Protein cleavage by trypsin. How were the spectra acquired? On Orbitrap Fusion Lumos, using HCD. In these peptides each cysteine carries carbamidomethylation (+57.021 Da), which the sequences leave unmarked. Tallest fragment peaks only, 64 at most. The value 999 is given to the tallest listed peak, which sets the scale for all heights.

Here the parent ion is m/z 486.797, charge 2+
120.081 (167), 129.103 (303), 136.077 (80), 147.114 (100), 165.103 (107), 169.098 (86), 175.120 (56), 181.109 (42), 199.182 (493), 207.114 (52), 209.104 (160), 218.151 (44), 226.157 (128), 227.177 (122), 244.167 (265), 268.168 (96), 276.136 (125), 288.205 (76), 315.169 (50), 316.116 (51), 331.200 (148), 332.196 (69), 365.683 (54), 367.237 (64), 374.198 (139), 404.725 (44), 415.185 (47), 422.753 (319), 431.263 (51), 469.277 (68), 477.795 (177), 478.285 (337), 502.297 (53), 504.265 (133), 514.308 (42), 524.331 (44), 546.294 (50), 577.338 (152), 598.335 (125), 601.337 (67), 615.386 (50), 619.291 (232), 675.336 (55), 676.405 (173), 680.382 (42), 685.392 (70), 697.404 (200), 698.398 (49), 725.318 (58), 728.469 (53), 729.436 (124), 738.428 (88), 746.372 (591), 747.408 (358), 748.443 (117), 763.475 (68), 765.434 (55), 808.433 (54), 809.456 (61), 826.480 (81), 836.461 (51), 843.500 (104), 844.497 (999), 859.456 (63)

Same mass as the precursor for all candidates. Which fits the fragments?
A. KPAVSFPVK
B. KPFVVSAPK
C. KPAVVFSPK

C

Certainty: confident
Interpreted peaks:
  844.497 y8
  478.285 precursor-NH3++
  422.753 y8++
  129.103 y1-H2O
  244.167 y2
  477.795 precursor-H2O++
  676.405 y6
  120.081 immonium F
  577.338 y5
  331.200 y3
  226.157 b2
  729.436 b7
  147.114 y1
  268.168 int(PAV)
  826.480 b8
  601.337 int(PAVVFS)
  367.237 int(PAVV)
  809.456 b8-NH3
  514.308 int(PAVVF)
Looks chimeric with: KDLLAANVK [z=2] - y4 431.263, y6 615.386, y7 728.469, y8 843.500